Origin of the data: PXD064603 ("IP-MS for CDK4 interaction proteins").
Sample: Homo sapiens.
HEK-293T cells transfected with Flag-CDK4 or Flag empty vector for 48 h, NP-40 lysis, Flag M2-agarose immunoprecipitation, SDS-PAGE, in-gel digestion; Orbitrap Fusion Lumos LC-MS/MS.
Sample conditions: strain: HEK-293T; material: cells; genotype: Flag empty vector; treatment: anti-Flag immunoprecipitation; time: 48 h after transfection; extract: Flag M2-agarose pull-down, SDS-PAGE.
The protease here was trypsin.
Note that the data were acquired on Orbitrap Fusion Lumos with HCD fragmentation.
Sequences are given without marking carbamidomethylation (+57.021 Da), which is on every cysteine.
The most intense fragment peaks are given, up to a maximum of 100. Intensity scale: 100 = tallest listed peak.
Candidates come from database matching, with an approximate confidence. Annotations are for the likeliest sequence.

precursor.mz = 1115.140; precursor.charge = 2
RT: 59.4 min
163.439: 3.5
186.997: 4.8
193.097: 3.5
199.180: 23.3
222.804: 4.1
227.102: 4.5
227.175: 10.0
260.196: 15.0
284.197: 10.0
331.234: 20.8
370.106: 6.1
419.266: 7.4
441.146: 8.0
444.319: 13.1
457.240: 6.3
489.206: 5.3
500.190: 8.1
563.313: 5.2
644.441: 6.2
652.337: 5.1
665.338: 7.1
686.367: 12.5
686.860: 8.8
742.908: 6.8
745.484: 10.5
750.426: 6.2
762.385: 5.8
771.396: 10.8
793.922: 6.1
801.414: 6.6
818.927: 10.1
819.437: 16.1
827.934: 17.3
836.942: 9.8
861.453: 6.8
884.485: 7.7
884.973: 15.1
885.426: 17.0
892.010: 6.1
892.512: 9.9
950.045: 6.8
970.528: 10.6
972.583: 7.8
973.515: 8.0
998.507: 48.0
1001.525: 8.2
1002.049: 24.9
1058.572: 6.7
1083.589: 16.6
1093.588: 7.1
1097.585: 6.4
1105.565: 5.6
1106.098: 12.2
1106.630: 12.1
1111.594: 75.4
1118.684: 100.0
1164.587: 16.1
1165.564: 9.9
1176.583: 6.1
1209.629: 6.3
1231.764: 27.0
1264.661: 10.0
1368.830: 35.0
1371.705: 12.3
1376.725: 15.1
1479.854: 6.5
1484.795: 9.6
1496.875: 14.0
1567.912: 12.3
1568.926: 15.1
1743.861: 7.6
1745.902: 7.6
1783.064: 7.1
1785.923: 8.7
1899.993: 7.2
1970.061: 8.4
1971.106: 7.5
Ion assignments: y2 +LK 260.196, y3 +A 331.234, y4 +L 444.319, y6 +SL 644.441, y7 +T 745.484, y10 +PYL 1118.684, y11 +L 1231.764, y12 +H 1368.830, y13 +Q 1496.875, y14 +A 1567.912, y17++ +GSA 892.010, y19++ +GY 1002.049, b2 +LI 227.175, b3 +G 284.197, b9 861.453, b10 +H 998.507, b11 +L 1111.594, b13 +PY 1371.705, b13++ 686.367, b14 +L 1484.795, b14++ 742.908, b16++ +TS 836.942, b19 +LLA 1970.061, y13-NH3 1479.854, b11-H2O 1093.588, b16-H2O++ 827.934, b17-H2O++ 884.485, b17-NH3++ 884.973, a2 199.180, a11 1083.589, prec-NH3++ 1106.630, y17++ iso1 892.512, y14 iso1 1568.926
Assignment: LIGYGSAAQHLPYLTSLLALK
Confidence: 99%
Modifications: none | Elemental formula: C105H169N25O28 | Monoisotopic mass: 2228.2569 Da | Matched intensity: 64% | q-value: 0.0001 | Protein: Proton-coupled folate transporter (SLC46A1, Q96NT5) | Protein positions: 303-323 | Species: Homo sapiens | Order not fixed by the main ion series: G5-A7, P12-Y13, L20-K21